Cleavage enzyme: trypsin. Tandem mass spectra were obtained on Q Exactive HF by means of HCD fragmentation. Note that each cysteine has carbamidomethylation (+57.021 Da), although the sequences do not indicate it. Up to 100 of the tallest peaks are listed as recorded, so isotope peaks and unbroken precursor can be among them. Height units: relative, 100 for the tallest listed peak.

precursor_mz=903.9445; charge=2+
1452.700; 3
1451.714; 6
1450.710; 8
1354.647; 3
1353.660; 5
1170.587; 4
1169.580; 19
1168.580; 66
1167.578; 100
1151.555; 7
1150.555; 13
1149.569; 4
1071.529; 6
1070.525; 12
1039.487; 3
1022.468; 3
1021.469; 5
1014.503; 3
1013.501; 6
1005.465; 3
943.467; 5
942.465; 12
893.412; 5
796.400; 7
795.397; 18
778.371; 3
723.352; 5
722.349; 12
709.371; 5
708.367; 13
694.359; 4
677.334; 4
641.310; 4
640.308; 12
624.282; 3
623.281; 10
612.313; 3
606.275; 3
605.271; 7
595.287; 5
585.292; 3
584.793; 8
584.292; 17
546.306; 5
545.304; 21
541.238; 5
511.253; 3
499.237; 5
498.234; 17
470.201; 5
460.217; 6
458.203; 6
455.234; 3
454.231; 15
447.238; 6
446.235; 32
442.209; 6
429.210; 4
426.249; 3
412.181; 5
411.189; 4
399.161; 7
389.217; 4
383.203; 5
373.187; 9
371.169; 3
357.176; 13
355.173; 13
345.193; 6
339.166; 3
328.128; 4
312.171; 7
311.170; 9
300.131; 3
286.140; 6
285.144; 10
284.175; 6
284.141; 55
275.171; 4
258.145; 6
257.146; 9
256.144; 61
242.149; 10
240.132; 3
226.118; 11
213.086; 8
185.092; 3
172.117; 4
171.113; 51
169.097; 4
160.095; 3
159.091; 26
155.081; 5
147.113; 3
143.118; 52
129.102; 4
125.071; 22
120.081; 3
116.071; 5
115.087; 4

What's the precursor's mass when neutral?
(m/z − 1.00728) × 2 = 1805.874 Da.

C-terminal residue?
Lysine, K.

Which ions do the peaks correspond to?
y1 +K: 147.113
y2 +Q: 275.171
y3 +N: 389.217
y4 +G: 446.235
y5 +V: 545.304
y6 +Y: 708.367
y7 +S: 795.397
y8 +F: 942.465
y9 +A: 1013.501
y10 +G: 1070.525
y11 +P: 1167.578
y11^2+: 584.292
y12 +W: 1353.660
y12^2+: 677.334
y13 +P: 1450.710
b2 +AV: 171.113
b3 +A: 242.149
b4 +D: 357.176
b5 +P: 454.231
b6 +W: 640.308
y1-18: 129.102
y2-17: 258.145
y4-17: 429.210
y7-17: 778.371
y11-18: 1149.569
y11-17: 1150.555
b4-18: 339.166
a2: 143.118
a6: 612.313
internal PG: 155.081
internal DP-28: 185.092
internal DP: 213.086
internal PGA: 226.118
internal PW-28: 256.144
internal PW: 284.141
internal VAD: 286.140
internal GNQ: 300.131
internal PGAF: 373.187
internal PGAFS: 460.217
internal ADPW: 470.201
internal PGAFSY: 623.281
imm(F): 120.081
imm(W): 159.091
imm(W) 13C: 160.095
b2 13C: 172.117
internal PW-28 13C: 257.146
internal PW 13C: 285.144
y4 13C: 447.238
b5 13C: 455.234
y5 13C: 546.306
y11^2+ 13C: 584.793
y11^2+ 13C2: 585.292
internal PGAFSY 13C: 624.282
b6 13C: 641.310
y6 13C: 709.371
y7 13C: 796.400
y8 13C: 943.467
y9 13C: 1014.503
y10 13C: 1071.529
y11-17 13C: 1151.555
y11 13C: 1168.580
y11 13C2: 1169.580
y11 13C3: 1170.587
y13 13C: 1451.714

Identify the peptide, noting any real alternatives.
AVADPWPGAFSYVGNQK - 99%

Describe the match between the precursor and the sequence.
The theoretical m/z is 903.9441, which gives an error of +0.4 ppm.

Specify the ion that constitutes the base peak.
mz=1167.578; ion=y11; description=the last 11 residues (PGAFSYVGNQK), charge 1+

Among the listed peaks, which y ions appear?
y1, y2, y3, y4, y5, y6, y7, y8, y9, y10, y11, y12 and y13.

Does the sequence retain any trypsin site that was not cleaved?
No missed sites.